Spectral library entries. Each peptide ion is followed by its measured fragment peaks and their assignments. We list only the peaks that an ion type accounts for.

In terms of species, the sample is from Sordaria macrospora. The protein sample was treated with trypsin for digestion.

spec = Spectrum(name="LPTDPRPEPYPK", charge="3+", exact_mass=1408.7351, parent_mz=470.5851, msms={129.10: (27, "y1-H2O"), 130.09: (5, "y1-NH3"), 136.08: (16, "imm Y"), 147.11: (16, "y1"), 183.15: (15, "a2"), 211.14: (14, "b2"), 226.15: (23, "y2-H2O"), 244.16: (100, "y2"), 296.12: (26, "int(PTD-H2O)"), 314.13: (74, "int(PTD)"), 427.22: (36, "b4"), 480.26: (30, "int(PRPE)"), 492.27: (85, "y8^2"), 504.28: (14, "y4"), 577.30: (17, "int(PRPEP)"), 740.37: (95, "int(PRPEPY)")})
Certainty: 99%